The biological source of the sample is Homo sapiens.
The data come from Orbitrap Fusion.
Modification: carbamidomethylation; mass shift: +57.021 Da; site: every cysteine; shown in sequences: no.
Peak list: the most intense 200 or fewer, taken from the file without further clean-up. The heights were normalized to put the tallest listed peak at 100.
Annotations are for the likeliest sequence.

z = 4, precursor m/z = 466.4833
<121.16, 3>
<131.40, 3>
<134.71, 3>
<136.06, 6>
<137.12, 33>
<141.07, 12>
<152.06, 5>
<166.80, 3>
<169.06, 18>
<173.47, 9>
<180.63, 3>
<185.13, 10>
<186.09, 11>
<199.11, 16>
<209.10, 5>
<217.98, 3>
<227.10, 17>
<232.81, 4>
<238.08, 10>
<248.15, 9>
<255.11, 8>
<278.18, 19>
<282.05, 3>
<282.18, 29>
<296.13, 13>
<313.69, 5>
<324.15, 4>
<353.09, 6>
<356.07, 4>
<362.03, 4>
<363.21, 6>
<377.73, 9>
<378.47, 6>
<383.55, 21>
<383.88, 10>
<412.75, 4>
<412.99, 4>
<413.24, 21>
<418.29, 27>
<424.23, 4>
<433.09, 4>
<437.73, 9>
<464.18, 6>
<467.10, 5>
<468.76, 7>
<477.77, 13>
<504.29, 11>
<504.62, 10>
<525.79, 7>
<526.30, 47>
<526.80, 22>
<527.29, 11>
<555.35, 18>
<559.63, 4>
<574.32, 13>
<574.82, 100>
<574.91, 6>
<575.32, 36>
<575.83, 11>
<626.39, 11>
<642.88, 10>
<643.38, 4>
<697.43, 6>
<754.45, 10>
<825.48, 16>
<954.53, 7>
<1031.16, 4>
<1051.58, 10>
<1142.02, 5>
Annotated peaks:
169.06,b2-NH3
185.13,y1
186.09,b2
199.11,PE-CO internal
209.10,AH internal
227.10,PE internal
255.11,b3-H3PO4
278.18,y4 2+
282.05,NS(+79.97) internal
282.18,y2
313.69,y5 2+
324.15,PPE internal
353.09,b3
363.21,PEK(+8.01) internal
377.73,y7 2+
378.47,y14 4+
383.55,y11 3+
383.88,y11 3+ 13C
413.24,y8 2+
418.29,y3
468.76,y9-H2O 2+
477.77,y9 2+
504.29,y14 3+
504.62,y14 3+ 13C
526.30,y10 2+
526.80,y10 2+ 13C
527.29,y10 2+ 13C2
555.35,y4
574.82,y11 2+
575.32,y11 2+ 13C
575.83,y11 2+ 13C2
626.39,y5
642.88,y12 2+
643.38,y12 2+ 13C
697.43,y6
754.45,y7
825.48,y8
954.53,y9
1051.58,y10
Sequences that fit:
1. ANS(+79.97)PEK(+8.01)PPEAGAAHK(+8.01)PR(+10.01) (0.99)
Modifications: phosphorylation on S3, a heavy SILAC label on K6, a heavy SILAC label on K15 and a heavy SILAC label on R17; Chemical formula: C57[13C]18H122N17[15N]8O27P; Monoisotopic mass: 1861.9046 Da; Share of listed intensity explained: 75%; Cleavages seen: 14 of 16; Source protein: Leucine-rich repeat and WD repeat-containing protein 1 (LRWD1, Q9UFC0); Stretches of unproven order: A1-N2, P4-E5